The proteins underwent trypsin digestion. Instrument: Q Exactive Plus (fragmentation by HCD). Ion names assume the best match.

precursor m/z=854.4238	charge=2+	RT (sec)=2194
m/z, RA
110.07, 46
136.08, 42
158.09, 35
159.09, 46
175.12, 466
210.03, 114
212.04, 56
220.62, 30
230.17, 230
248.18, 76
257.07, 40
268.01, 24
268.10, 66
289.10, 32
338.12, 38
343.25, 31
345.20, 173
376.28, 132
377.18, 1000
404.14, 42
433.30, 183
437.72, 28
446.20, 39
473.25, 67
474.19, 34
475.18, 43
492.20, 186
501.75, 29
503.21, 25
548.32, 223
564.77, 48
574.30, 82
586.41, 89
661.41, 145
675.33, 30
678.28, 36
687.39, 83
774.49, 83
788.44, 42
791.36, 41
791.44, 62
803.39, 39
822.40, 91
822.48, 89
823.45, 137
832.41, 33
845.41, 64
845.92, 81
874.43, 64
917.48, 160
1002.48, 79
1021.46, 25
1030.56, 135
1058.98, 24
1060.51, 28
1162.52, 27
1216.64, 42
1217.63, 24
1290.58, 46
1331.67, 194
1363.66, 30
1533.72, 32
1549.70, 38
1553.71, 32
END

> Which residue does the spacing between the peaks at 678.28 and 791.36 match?
It works out to 113.08, which fits leucine or isoleucine (L/I) (residue mass 113.08).

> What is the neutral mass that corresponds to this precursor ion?
1706.833 Da. Working: subtract the proton mass 1.00728 from the m/z, then multiply by 2.

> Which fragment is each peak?
* 175.12 = y1
* 377.18 = y3
* 492.20 = y4
* 678.28 = y5
* 791.36 = y6
* 1021.46 = y8
* 1363.66 = y11
* 345.20 = b1
* 473.25 = b2
* 574.30 = b3
* 687.39 = b4
* 788.44 = b5
* 917.48 = b6
* 1030.56 = b7
* 1216.64 = b8
* 1331.67 = b9
* 1533.72 = b11
* 158.09 = y1-NH3
* 474.19 = y4-H2O
* 475.18 = y4-NH3
* 845.41 = parent-H2O 2+
* 845.92 = parent-NH3 2+
* 159.09 = W immonium
* 230.17 = intact tag

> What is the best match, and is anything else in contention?
1) [TMT6plex]-DQTITEIWN[Deamidated]SDR, probability 0.99

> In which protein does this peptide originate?
Radical SAM protein (E8L03_05555, A0ABX6NEE4), residues 366 to 377 (not unique: other genes encoding it, 1).

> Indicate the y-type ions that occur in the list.
y1, y3, y4, y5, y6, y8 and y11.